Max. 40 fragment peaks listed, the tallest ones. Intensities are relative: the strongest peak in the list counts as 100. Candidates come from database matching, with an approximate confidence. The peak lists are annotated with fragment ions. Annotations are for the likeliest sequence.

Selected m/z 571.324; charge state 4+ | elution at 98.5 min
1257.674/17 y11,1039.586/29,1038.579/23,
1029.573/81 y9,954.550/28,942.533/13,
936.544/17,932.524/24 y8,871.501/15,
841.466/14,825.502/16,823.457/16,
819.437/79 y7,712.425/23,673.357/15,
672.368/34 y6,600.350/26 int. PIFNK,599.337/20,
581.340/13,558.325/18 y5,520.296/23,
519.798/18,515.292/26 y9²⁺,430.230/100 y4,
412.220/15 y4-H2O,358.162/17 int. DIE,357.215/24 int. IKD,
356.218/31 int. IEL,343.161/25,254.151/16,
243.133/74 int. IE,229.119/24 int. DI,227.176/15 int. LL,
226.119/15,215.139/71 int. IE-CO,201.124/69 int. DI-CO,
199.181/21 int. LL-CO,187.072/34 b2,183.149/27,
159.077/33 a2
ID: ADIELLEIKDIPIFNKPADK (good, 90%)
Modified residues: none
Chemical formula: C105H172N24O32
Calculated monoisotopic mass: 2281.2569 Da
Explained intensity: 69%
Backbone bonds with an ion: 8 of 19
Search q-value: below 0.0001
Taxon: Streptococcus mutans
Precursor neutral mass: 2281.267 Da

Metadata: The sample material stems from Streptococcus mutans serotype C. Sample conditions: material: cytoplasmic membrane; medium: Terleckyj defined medium; genotype: srtA deletion. Enzyme used for proteolysis: trypsin. Instrument | Q Exactive HF.